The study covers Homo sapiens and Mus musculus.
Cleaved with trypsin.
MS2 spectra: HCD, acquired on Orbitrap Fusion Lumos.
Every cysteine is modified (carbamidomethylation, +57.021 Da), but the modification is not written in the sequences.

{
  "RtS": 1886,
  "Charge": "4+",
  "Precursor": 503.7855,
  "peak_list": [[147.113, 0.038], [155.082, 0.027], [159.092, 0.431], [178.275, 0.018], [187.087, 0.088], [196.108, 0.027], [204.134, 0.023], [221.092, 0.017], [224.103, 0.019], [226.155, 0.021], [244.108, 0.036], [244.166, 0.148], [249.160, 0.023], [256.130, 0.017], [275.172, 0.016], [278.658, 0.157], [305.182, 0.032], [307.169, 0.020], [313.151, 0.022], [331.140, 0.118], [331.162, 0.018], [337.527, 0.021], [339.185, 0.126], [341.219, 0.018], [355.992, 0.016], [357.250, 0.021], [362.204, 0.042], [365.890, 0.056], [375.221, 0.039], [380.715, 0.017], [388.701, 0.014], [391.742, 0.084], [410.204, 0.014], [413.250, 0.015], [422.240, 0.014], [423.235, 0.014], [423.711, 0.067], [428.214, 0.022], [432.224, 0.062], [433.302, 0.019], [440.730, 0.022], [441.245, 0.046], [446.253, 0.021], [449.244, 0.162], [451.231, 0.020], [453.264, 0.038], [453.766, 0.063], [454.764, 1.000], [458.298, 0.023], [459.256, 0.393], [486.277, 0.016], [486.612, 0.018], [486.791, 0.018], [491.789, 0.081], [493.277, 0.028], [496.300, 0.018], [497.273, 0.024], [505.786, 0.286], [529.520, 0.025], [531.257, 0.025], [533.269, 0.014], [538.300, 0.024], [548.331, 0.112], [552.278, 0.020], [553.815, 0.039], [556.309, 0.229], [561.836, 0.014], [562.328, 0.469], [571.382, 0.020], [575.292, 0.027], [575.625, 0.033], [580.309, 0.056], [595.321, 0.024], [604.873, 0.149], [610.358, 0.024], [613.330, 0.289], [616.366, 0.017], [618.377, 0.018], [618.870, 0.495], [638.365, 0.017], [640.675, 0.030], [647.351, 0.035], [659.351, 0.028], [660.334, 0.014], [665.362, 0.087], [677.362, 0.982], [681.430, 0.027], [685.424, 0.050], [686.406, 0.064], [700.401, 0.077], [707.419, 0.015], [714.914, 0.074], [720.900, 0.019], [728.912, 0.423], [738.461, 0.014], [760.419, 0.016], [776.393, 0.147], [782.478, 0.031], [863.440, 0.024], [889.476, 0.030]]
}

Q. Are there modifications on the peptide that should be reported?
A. No, none to report.

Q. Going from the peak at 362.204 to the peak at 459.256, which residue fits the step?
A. Subtraction gives 97.052, which matches the residue mass of proline (P) (97.053).

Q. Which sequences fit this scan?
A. NRGLYRHILLYGPPGTGK
Confidence in the match: very high
Close rivals: none close

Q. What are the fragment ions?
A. 618.870 (b10(2+)) | 562.328 (b9(2+)) | 728.912 (b12(2+)) | 459.256 (y5) | 613.330 (y7) | 505.786 (b8(2+)) | 556.309 (y6) | 449.244 (b7(2+)) | 278.658 (y6(2+)) | 776.393 (y8) | 700.401 (b11(2+)) | 441.245 (y5-H2O) | 362.204 (y4) | 553.815 (b9-NH3(2+)) | 375.221 (b9(3+)) | 147.113 (y1) | 305.182 (y3) | 889.476 (y9) | 155.082 (int. GP) | 610.358 (b10-NH3(2+)) | 538.300 (y6-H2O) | 497.273 (b8-NH3(2+)) | 595.321 (y7-H2O) | 204.134 (y2) | 440.730 (b7-NH3(2+)) | 313.151 (int. PGTG) | 337.527 (b8(3+)) | 307.169 (y7(2+)) | 486.612 (b12(3+)+i) | 256.130 (int. PGT) | 380.715 (b6(2+)) | 221.092 (int. YG) | 760.419 (b6) | 486.277 (b12(3+)) | 410.204 (int. PPGTG) | 388.701 (y8(2+))

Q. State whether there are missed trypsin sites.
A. Cleavage did not occur after R2 and R6; the total is 2.

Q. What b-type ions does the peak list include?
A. b6, b7, b8, b9, b10, b11 and b12.